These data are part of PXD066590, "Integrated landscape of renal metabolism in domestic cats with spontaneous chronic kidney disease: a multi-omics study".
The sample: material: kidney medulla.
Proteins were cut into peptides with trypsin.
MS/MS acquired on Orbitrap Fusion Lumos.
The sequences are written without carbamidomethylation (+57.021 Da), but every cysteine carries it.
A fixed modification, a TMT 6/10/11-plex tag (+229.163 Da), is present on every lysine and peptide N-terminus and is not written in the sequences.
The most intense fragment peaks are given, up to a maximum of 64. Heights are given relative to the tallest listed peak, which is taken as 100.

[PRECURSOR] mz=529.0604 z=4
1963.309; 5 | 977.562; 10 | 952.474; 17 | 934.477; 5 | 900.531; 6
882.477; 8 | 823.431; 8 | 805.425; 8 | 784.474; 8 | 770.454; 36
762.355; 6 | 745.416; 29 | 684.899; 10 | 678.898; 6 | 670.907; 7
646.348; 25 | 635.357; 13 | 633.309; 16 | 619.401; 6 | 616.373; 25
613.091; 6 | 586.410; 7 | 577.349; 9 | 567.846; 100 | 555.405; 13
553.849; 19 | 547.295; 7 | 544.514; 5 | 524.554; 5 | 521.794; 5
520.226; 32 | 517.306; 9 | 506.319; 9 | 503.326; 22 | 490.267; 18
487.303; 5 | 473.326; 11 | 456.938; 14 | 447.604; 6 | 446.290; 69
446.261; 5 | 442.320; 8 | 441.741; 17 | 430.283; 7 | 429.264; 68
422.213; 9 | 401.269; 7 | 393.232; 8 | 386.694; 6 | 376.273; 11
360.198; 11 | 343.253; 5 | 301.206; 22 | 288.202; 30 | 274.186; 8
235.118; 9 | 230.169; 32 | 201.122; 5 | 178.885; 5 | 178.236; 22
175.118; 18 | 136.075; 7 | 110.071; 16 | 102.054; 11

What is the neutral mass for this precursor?
It comes to 2112.212 Da, via (m/z − 1.00728) × 4.

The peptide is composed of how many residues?
Length: 14 residues.

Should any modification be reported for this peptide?
Negative.

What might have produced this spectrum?
ISFAKEPHVEQITR
ID confidence: near certain

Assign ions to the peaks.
{"y1+": 175.118, "y4+": 517.306, "y5+": 646.348, "y6+": 745.416, "y7+": 882.477, "y7++": 441.741, "y8++": 490.267, "b1+": 343.253, "b2+": 430.283, "b3+": 577.349, "b5++": 503.326, "b6++": 567.846, "b7++": 616.373, "b8++": 684.899, "b8+++": 456.938, "p-H2O++++": 524.554, "E immonium": 102.054, "H immonium": 110.071, "tag ion": 230.169}

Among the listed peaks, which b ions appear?
b1, b2, b3, b5, b6, b7 and b8.

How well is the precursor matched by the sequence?
m/z calculated: 529.0597. Resulting error: +1.3 ppm.

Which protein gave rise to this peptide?
THAP domain containing 4 (THAP4, A0ABI7X226), residues 534 to 547.

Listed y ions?
y1, y4, y5, y6, y7 and y8.